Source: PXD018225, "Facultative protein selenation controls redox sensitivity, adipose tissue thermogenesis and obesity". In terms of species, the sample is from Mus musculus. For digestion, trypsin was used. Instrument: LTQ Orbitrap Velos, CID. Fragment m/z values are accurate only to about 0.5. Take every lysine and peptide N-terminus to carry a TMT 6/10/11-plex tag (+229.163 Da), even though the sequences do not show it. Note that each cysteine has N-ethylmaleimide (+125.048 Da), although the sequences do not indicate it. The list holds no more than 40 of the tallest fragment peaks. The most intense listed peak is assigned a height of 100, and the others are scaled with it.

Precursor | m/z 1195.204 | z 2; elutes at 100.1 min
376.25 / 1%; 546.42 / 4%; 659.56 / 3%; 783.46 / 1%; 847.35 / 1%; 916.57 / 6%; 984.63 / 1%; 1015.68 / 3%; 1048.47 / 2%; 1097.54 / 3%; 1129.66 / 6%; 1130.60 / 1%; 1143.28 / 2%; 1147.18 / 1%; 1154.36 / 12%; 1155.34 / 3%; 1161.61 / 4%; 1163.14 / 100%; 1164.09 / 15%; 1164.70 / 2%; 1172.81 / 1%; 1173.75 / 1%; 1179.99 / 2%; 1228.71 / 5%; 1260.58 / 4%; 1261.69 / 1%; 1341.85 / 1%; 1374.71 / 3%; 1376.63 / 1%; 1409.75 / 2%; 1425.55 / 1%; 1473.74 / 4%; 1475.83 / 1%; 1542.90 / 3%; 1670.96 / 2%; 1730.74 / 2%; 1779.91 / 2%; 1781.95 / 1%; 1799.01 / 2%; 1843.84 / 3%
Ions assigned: y1 at 376.25 | y3 at 546.42 | y4 at 659.56 | y7 at 916.57 | y8 at 1015.68 | b8 at 1048.47 | y9 at 1129.66 | y9 M+1 at 1130.60 | b9 at 1161.61 | y10 at 1228.71 | b10 at 1260.58 | b10 M+1 at 1261.69 | b11 at 1374.71 | b12 at 1473.74 | y14 at 1542.90 | y16 at 1799.01 | b16 at 1843.84
Proposed peptides: {"TM(+15.99)IQQGGSIVNVGSIIGLK": 0.99}
Mods: oxidation on M2; Formula: C99[13C]8H187N25[15N]2O31S; Monoisotopic mass: 2388.3816 Da; Explained intensity: 25%; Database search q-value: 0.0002; Protein: 3-oxoacyl-[acyl-carrier-protein] reductase (Cbr4, Q91VT4); Organism: Mus musculus; Neutral mass: 2388.393 Da